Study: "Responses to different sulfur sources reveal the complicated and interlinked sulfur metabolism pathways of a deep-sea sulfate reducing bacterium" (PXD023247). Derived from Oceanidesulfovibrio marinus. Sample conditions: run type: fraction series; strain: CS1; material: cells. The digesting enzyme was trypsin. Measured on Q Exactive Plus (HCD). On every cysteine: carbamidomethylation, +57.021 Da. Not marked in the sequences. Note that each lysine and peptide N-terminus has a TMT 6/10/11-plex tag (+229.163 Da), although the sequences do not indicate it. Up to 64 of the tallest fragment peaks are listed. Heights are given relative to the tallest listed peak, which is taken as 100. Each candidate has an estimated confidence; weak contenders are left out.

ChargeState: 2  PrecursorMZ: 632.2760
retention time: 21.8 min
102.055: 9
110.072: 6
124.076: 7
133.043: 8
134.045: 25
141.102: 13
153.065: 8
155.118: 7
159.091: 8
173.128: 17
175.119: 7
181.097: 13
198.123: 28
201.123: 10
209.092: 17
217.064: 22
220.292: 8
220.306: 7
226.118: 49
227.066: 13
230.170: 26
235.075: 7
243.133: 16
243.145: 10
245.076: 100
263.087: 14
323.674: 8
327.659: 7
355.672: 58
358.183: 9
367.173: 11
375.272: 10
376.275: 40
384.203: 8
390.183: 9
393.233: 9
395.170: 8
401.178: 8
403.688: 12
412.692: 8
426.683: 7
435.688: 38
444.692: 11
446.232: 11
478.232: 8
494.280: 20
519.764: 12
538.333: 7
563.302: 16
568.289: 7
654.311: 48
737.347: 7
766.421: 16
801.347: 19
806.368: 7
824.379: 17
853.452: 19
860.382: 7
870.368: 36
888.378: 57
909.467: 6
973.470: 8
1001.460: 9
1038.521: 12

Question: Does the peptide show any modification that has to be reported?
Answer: Yes, oxidation on M4.

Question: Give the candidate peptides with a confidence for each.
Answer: YTCM[Oxidation]SLED - 99%

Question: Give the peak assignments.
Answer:
245.076 → y2-H2O
888.378 → b5
654.311 → b3
870.368 → b5-H2O
230.170 → cleaved tag
134.045 → y1
494.280 → b2
801.347 → b4
824.379 → b5-CH4SO
263.087 → y2
393.233 → b1
1001.460 → b6
102.055 → Imm-E
973.470 → a6
133.043 → Imm-C(cam)
737.347 → b4-CH4SO
860.382 → a5